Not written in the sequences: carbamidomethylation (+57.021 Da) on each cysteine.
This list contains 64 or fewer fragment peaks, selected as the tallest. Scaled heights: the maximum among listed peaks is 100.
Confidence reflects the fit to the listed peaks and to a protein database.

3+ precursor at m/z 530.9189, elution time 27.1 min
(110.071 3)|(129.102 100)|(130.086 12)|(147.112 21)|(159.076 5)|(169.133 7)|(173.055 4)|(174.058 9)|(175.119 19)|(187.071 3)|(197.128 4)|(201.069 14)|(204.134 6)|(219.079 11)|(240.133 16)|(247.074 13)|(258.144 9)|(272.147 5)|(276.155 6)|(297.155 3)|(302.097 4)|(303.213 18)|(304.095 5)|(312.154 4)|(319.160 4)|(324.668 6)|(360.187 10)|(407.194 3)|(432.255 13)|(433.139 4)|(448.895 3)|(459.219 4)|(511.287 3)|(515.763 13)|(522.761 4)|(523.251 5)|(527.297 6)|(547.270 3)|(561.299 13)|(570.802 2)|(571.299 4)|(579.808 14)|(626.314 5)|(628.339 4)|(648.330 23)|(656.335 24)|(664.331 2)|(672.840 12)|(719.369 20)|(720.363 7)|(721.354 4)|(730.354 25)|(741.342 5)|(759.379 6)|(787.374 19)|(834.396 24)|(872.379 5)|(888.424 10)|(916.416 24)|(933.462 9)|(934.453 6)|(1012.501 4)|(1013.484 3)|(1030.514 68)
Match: MDGEKPVDASEEKR
Match confidence: secure
Modifications: none; Elemental formula: C64H107N19O26S; Calculated mass: 1589.7355 Da; Mass error: -0.4 ppm; Explained intensity: 56%; Bonds covered: 13 of 13; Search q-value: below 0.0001; Source protein: Threonine--tRNA ligase 1, cytoplasmic (Tars1, Q9D0R2); Observed mass: 1589.735 Da; Order taken from the database: none
Fragment matches: 159.076 = internal AS; 169.133 = internal PV-CO; 173.055 = internal DG; 175.119 = y(1); 187.071 = internal GE; 197.128 = internal PV; 219.079 = a(2); 240.133 = internal EK-H2O; 247.074 = b(2); 258.144 = internal EK; 272.147 = y(4)-H2O++; 302.097 = internal DGE; 303.213 = y(2); 304.095 = b(3); 312.154 = internal PVD; 324.668 = y(5)++; 360.187 = y(6)++; 432.255 = y(3); 433.139 = b(4); 448.895 = y(12)+++; 515.763 = y(9)++; 561.299 = y(4); 570.802 = y(10)-H2O++; 571.299 = y(10)-NH3++; 579.808 = y(10)++; 648.330 = y(5); 664.331 = y(12)-NH3++; 672.840 = y(12)++; 719.369 = y(6); 721.354 = y(13)-H2O++; 730.354 = y(13)++; 834.396 = y(7); 872.379 = b(8); 933.462 = y(8); 1012.501 = y(9)-H2O; 1013.484 = y(9)-NH3; 1030.514 = y(9)
Likely co-fragmented peptide: RIQEEMEK/2 at m/z 531.77, with 147.112 = y(1); 276.155 = y(2); 407.194 = y(3); 527.297 = b(4); 656.335 = b(5); 787.374 = b(6); 916.416 = b(7)

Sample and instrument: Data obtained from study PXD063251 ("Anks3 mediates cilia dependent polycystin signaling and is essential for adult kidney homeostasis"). Biological source: Mus musculus. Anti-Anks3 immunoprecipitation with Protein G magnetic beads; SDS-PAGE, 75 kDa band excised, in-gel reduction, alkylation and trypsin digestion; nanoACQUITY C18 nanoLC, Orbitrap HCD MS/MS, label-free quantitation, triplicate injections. Conditions of this sample: strain: Pkd1 flox/flox; Pax8rtTA; TetOCre; material: primary kidney cell culture; extract: anti-Anks3 immunoprecipitate, 75 kDa gel band. Enzyme: trypsin. Spectra were acquired on Q Exactive Plus.